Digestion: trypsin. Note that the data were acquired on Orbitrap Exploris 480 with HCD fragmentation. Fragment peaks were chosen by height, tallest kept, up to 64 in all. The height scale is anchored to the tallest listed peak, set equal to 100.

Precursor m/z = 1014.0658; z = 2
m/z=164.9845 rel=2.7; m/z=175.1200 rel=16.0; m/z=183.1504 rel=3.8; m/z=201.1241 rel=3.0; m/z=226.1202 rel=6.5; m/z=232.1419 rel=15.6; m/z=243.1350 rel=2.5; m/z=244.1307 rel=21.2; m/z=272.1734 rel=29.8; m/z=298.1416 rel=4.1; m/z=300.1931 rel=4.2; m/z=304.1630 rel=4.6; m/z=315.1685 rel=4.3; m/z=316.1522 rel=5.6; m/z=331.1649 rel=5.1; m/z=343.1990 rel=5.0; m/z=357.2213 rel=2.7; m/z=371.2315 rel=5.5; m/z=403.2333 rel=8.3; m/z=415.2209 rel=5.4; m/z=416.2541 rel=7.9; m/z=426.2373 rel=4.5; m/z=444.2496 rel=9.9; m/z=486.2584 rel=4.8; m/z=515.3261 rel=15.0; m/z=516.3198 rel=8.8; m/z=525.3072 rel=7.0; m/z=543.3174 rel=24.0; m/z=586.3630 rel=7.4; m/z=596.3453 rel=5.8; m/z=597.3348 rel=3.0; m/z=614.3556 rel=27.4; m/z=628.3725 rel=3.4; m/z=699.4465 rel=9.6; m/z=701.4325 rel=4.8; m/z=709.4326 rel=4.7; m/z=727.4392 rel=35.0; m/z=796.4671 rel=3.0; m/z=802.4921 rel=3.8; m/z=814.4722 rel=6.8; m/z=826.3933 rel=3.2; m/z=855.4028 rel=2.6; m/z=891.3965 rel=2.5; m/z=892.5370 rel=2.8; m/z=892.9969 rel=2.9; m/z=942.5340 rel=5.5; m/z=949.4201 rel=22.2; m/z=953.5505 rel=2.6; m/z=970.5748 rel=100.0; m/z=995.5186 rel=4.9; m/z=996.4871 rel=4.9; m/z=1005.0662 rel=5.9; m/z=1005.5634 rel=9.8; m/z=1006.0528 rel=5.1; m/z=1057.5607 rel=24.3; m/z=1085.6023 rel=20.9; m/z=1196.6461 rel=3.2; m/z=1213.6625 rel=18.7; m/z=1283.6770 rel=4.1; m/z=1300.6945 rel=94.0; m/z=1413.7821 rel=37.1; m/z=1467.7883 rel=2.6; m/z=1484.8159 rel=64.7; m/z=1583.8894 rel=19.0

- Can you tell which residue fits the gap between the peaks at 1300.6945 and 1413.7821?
  Observed 113.0876, residue mass 113.0841, matched to leucine or isoleucine (L/I).

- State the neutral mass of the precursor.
  2026.117 Da, the result of (m/z minus 1.00728) times 2.

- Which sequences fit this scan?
  KDSLVAISQDPATK(+57.02)IVER - 90%

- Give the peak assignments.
  175.1200 is y_1; 304.1630 is y_2; 403.2333 is y_3; 516.3198 is y_4; 701.4325 is y_5; 970.5748 is y_8; 1085.6023 is y_9; 1213.6625 is y_10; 1300.6945 is y_11; 1413.7821 is y_12; 1484.8159 is y_13; 1583.8894 is y_14; 244.1307 is b_2; 331.1649 is b_3; 444.2496 is b_4; 543.3174 is b_5; 614.3556 is b_6; 727.4392 is b_7; 814.4722 is b_8; 942.5340 is b_9; 1057.5607 is b_10; 953.5505 is y_8-NH3; 1196.6461 is y_10-NH3; 1283.6770 is y_11-NH3; 1467.7883 is y_13-NH3; 226.1202 is b_2-H2O; 426.2373 is b_4-H2O; 525.3072 is b_5-H2O; 596.3453 is b_6-H2O; 709.4326 is b_7-H2O; 796.4671 is b_8-H2O; 416.2541 is a_4; 515.3261 is a_5; 586.3630 is a_6; 699.4465 is a_7; 1005.0662 is prec-H2O^2; 1005.5634 is prec-NH3^2; 201.1241 is SL internal; 298.1416 is DSL-H2O internal; 300.1931 is SLV internal; 316.1522 is DSL internal; 371.2315 is SLVA internal; 415.2209 is DSLV internal

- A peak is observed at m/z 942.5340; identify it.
  You are looking at b_9 at m/z 942.5340, which corresponds to the first 9 residues (KDSLVAISQ), charge 1+.

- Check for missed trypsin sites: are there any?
  Uncut after K1; total 1.